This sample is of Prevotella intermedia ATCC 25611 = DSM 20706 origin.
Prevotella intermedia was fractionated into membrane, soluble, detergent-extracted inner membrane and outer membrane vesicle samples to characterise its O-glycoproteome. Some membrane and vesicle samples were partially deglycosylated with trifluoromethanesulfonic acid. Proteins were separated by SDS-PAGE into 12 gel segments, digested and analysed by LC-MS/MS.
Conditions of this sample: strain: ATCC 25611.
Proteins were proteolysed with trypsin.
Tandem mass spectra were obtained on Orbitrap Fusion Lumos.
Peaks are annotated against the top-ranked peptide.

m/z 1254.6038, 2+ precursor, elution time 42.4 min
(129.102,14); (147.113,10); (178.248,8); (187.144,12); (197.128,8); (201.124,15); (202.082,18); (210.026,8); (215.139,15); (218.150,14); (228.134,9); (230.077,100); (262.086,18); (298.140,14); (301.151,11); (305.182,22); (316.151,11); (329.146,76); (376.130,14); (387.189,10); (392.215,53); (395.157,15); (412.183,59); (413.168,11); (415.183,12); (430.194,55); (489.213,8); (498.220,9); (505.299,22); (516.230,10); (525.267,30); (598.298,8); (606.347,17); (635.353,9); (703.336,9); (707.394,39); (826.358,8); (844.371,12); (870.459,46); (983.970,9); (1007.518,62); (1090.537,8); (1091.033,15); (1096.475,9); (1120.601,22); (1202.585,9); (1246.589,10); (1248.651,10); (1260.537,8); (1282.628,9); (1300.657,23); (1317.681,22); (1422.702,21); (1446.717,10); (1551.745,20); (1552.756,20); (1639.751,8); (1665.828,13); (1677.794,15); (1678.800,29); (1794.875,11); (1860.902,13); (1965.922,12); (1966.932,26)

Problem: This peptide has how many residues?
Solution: Its length is 22 residues.

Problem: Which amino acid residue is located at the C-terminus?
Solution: That is lysine (K).

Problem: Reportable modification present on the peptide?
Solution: Yes, record propionamide on C11.

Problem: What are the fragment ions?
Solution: [(147.113, "y1 +K"), (218.150, "y2 +A"), (305.182, "y3 +S"), (392.215, "y4 +S"), (505.299, "y5 +I"), (606.347, "y6 +T"), (707.394, "y7 +T"), (870.459, "y8 +Y"), (1007.518, "y9 +H"), (1120.601, "y10 +I"), (1248.651, "y11 +Q"), (1422.702, "y12 +C(pam)"), (1551.745, "y13 +E"), (1965.922, "y17"), (1090.537, "y19^2 +TL"), (230.077, "b2 +ND"), (329.146, "b3 +V"), (430.194, "b4 +T"), (844.371, "b8"), (1260.537, "b11 +IEC(pam)"), (129.102, "y1-H2O"), (201.124, "y2-NH3"), (412.183, "b4-H2O"), (413.168, "b4-NH3"), (525.267, "b5-H2O"), (826.358, "b8-H2O"), (202.082, "a2"), (301.151, "a3"), (187.144, "int(TL-CO)"), (197.128, "int(TL-H2O)"), (215.139, "int(TL)"), (298.140, "int(DVT-H2O)"), (316.151, "int(DVT)"), (387.189, "int(TLGD)"), (415.183, "int(LGDE)"), (1091.033, "y19^2+i"), (1552.756, "y13+i"), (1966.932, "y17+i")]

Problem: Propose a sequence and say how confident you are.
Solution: NDVTLGDEIEC(pam)QIHYTTISSAK, probability 0.90

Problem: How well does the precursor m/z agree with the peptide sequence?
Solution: The error is +3.2 ppm relative to the theoretical m/z of 1254.5998.

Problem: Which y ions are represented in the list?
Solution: y1, y2, y3, y4, y5, y6, y7, y8, y9, y10, y11, y12, y13, y17 and y19.